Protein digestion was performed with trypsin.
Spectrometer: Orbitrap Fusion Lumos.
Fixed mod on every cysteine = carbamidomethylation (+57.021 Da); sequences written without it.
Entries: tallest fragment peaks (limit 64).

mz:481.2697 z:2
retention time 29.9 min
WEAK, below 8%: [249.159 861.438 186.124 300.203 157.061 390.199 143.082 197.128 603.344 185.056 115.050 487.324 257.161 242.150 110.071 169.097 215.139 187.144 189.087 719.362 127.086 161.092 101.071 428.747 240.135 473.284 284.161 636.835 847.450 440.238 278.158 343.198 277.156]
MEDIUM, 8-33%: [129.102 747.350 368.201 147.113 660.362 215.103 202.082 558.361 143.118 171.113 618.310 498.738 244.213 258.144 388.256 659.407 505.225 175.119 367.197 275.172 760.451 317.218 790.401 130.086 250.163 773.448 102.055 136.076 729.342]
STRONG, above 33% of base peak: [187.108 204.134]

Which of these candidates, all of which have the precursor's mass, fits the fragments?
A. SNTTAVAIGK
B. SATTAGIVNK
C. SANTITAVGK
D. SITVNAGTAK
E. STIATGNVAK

A, sequence SNTTAVAIGK. How many b and y ions match? 9 for A, 1 for B, 2 for C, 2 for D and 5 for E.

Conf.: high
Identified fragments: y1-H2O (129.102); y1-NH3 (130.086); y1 (147.113); b2-NH3 (185.056); y2-H2O (186.124); y2-NH3 (187.108); b2 (202.082); y2 (204.134); int(AVA) (242.150); y3 (317.218); int(TAVA) (343.198); y4 (388.256); y9-H2O++ (428.747); y5 (487.324); y6 (558.361); y7 (659.407); y8 (760.451)
Likely co-fragmented peptide: DVELDDQK, 2+, precursor 481.23. Ions: b2 (215.103); y2 (275.172); y3 (390.199); y4 (505.225); y5 (618.310); y6 (747.350)